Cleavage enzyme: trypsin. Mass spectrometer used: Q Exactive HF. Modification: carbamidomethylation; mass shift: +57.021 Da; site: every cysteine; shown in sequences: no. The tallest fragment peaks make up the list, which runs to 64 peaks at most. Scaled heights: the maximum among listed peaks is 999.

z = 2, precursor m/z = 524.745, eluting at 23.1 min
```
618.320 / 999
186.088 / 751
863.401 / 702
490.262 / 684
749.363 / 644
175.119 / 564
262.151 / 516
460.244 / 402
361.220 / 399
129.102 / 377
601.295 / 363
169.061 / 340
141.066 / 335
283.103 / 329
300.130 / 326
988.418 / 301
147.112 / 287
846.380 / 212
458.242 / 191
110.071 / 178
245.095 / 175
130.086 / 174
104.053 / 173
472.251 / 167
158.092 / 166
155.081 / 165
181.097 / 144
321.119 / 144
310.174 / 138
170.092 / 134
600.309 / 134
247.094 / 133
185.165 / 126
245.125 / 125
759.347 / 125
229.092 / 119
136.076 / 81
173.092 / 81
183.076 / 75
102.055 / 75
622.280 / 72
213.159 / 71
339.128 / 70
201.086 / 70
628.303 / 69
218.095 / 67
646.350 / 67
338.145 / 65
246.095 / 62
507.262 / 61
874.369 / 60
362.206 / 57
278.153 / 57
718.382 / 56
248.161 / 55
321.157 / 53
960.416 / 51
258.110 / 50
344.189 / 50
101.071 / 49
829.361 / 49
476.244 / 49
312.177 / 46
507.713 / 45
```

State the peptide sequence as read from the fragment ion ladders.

Neutral precursor mass: 1047.475 Da, from m/z 524.745 at charge 2+.

Take water plus a proton (19.018) as the start and read the y series from the C-terminus:
y1 175.119: +156.101 = R
y2 262.151: +87.032 = S
y3 361.220: +99.069 = V
y4 490.262: +129.042 = E
y5 618.320: +128.058 = Q
y6 749.363: +131.043 = M
y7 863.401: +114.038 = N
Gap between the last y ion and the whole peptide (MH+): 185.08 = a gap (could be A + N, or G + Q, in either order)

b-ion series, N-terminus onward, starting at 1.007 (a proton):
b2 186.088: +185.081 = a gap (could be A + N, or G + Q, in either order)
b3 300.130: +114.042 = N
b(n) 874.369: +574.239 = a gap, not read here
Remaining mass between the last b ion and MH+ - H2O: 156.10 = R

So far the sequence reads (185.081 Da)NMQEVSR, with masses in place of the unread parts.

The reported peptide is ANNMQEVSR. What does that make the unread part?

185.081 Da is AN, whose residues add up to 185.080.
Its calculated mass is 1047.477 Da, and the precursor gives 1047.475.

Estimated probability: 0.99
Assigned peaks: 175.12 = y1; 262.15 = y2; 361.22 = y3; 490.26 = y4; 618.32 = y5; 749.36 = y6; 863.40 = y7; 186.09 = b2; 300.13 = b3; 874.37 = b8; 245.13 = y2-NH3; 344.19 = y3-NH3; 472.25 = y4-H2O; 600.31 = y5-H2O; 601.30 = y5-NH3; 846.38 = y7-NH3; 960.42 = y8-NH3; 169.06 = b2-NH3; 283.10 = b3-NH3; 158.09 = a2; 229.09 = internal NN; 258.11 = internal QE; 101.07 = immonium Q; 102.06 = immonium E; 104.05 = immonium M